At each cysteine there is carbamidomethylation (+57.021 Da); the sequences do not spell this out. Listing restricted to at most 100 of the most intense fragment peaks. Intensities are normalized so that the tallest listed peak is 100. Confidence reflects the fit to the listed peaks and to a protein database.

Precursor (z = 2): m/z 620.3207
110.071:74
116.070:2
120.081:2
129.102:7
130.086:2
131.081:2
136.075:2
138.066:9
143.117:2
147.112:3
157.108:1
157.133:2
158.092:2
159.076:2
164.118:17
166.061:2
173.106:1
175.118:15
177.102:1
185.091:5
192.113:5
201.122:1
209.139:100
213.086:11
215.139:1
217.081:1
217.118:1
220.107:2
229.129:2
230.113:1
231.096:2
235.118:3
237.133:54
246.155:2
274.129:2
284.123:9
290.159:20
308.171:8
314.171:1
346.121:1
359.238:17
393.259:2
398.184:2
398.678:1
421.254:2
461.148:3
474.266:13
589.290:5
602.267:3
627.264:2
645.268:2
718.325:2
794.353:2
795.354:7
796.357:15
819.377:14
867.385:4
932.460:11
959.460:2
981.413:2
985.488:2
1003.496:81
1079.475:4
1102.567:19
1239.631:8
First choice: HVAIIMDGNNR
Assignment confidence: fairly confident
Modified residues: none
Precursor error: +6.3 ppm
Bonds covered: 5 of 10
Precursor neutral mass: 1238.627 Da
Identified fragments:
209.14 → a2
1003.50 → y9
110.07 → Imm-H
237.13 → b2
290.16 → b3-H2O
1102.57 → y10
175.12 → y1
819.38 → y7
932.46 → y8
308.17 → b3
421.25 → b4
158.09 → y1-NH3
985.49 → y9-H2O
393.26 → a4
157.11 → y1-H2O

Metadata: Peptides were produced with trypsin as the protease. Acquisition was done on Q Exactive. Charge deconvolution was applied to those fragments whose charge was readable.